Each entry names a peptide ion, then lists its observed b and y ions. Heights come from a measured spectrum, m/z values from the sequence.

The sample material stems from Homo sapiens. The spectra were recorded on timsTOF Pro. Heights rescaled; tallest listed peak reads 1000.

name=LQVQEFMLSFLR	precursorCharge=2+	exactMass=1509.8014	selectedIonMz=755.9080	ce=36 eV
m/z       intensità assegnazione
=============================
242.150   452       b2
288.203   586       y2
341.218   514       b3
435.271   542       y3
469.277   318       b4
522.303   749       y4
598.320   458       b5
635.388   341       y5
745.388   425       b6
766.428   1000      y6
876.428   123       b7
913.496   782       y7
1042.539  793       y8
1076.544  129       b9
1170.598  665       y9
1269.666  374       y10
//

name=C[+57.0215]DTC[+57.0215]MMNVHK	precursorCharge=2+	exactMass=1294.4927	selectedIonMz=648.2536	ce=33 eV
m/z       intensità assegnazione
=============================
276.065   1000      b2
497.283   663       y4
668.184   707       b5
1012.336  587       b8
1020.442  424       y8
1135.469  924       y9
//

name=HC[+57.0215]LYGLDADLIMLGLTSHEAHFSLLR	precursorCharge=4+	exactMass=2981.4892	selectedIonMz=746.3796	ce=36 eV
m/z       intensità assegnazione
=============================
298.097   533       b2
411.181   468       b3
430.192   645       b7(2+)
488.319   53        y4
523.224   598       b9(2+)
574.244   947       b4
579.766   550       b10(2+)
598.812   65        y10(2+)
631.266   645       b5
635.388   355       y5
649.336   444       y11(2+)
701.828   527       b12(2+)
705.878   1000      y12(2+)
734.389   657       y13(2+)
744.350   568       b6
758.370   793       b13(2+)
772.446   550       y6
790.931   396       y14(2+)
843.484   621       y7
856.451   816       y15(2+)
859.377   349       b7
912.993   550       y16(2+)
972.526   485       y8
1045.441  645       b9
1109.585  402       y9
1158.525  391       b10
1176.623  911       y21(2+)
1196.617  284       y10
1297.665  414       y11
1402.649  355       b12
1467.770  71        y13
//

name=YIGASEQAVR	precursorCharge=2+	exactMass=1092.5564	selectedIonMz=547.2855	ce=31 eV
m/z       intensità assegnazione
=============================
473.283   424       y4
602.326   354       y5
689.358   677       y6
760.395   646       y7
817.416   1000      y8
930.500   405       y9
//